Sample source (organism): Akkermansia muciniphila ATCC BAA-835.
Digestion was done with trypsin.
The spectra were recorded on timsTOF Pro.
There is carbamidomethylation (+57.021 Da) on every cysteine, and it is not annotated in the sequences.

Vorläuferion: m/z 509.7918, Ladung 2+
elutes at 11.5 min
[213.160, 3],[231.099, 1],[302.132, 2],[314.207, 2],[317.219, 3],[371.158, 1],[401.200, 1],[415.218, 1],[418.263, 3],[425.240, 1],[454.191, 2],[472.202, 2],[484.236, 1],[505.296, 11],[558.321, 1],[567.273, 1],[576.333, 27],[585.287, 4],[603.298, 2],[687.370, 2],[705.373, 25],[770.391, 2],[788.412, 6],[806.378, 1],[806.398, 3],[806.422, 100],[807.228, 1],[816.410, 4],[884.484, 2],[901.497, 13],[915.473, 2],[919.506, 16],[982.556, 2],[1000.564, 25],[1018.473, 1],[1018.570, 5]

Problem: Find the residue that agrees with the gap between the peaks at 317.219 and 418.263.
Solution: Gap: 101.044 | Match: threonine (T) | Residue mass: 101.048

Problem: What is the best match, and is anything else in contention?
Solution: VLTEASTLGK (very high, 99%)

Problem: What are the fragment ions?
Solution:
- b(2), 213.160
- internal-TE, 231.099
- internal-TEA, 302.132
- b(3), 314.207
- y(3), 317.219
- internal-LTEA, 415.218
- y(4), 418.263
- b(4)-H2O, 425.240
- y(5), 505.296
- y(6)-H2O, 558.321
- y(6), 576.333
- y(7)-H2O, 687.370
- y(7), 705.373
- y(8)-H2O, 788.412
- y(8), 806.422
- y(9)-H2O, 901.497
- y(9), 919.506
- p, 1018.570